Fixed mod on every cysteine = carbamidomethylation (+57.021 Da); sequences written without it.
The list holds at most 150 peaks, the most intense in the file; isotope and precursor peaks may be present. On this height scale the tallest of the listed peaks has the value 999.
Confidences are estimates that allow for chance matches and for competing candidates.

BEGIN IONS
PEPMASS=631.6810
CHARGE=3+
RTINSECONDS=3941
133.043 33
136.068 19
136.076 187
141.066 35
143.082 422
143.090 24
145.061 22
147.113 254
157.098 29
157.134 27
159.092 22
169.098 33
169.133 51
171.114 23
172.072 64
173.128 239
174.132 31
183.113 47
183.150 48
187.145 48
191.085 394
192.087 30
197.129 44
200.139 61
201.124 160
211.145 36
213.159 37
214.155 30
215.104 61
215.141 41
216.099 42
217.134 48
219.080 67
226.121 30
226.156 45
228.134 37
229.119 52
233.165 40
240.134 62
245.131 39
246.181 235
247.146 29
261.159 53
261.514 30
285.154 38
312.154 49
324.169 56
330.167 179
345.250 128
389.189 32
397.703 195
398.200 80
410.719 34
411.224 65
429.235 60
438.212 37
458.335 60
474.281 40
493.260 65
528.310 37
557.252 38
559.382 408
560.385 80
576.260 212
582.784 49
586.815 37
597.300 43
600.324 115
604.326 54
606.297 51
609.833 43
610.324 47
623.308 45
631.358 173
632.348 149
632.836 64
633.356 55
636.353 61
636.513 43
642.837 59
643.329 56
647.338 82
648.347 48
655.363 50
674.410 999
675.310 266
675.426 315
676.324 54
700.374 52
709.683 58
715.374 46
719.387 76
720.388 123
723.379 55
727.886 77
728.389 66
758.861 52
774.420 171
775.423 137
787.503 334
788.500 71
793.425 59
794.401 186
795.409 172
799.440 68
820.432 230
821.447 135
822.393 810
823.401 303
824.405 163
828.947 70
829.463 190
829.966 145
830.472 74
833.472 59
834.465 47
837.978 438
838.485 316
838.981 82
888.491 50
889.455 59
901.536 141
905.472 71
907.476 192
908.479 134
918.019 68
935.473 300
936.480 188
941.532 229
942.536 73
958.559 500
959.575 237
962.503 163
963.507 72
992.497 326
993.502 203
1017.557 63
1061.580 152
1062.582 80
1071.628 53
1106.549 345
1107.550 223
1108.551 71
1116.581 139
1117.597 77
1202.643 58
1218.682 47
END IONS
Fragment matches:
ion	m/z
y1	147.11
y2	246.18
y3	345.25
y3++	173.13
y4	458.34
y5	559.38
y6	674.41
y7	787.50
y8	901.54
y9	958.56
y15++	837.98
b2	219.08
b5	576.26
b7	822.39
b8	935.47
b9	992.50
b10	1106.55
b11++	610.32
y9-NH3	941.53
y15-NH3++	829.46
a2	191.09
a7	794.40
a8	907.48
IG internal	171.11
GN internal	172.07
TL-CO internal	187.15
TL-H2O internal	197.13
NL-CO internal	200.14
LN[Deamidated]-CO internal	201.12
LV internal	213.16
TL internal	215.14
NL internal	228.13
LN[Deamidated] internal	229.12
FI-CO internal	233.17
VF internal	247.15
FI internal	261.16
IGN internal	285.15
LN[Deamidated]T-H2O internal	312.15
LN[Deamidated]T internal	330.17
N[Deamidated]TLV internal	429.24
a2 isotope	192.09
y5 isotope	560.39
y7 isotope	788.50
a7 isotope	795.41
b7 isotope	823.40
b7 2nd isotope	824.41
y15-NH3++ isotope	829.97
y15-NH3++ 2nd isotope	830.47
y15++ isotope	838.49
y15++ 2nd isotope	838.98
a8 isotope	908.48
b8 isotope	936.48
y9-NH3 isotope	942.54
b9 isotope	993.50
b10 isotope	1107.55
b10 2nd isotope	1108.55
Top hit: SMNSRVFIGNLN[Deamidated]TLVVK
Probability correct: 99%
Elemental formula: C83H141N23O25S; Calculated monoisotopic mass: 1892.0190 Da; Precursor error: +1.2 ppm; Explained intensity: 60%

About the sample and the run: The origin of the sample is Homo sapiens. Recorded for this sample: strain: U2OS; treatment: untreated; time: 0 h; extract: His10-SUMO-2 conjugate purification (denaturing). Acquired with HCD fragmentation.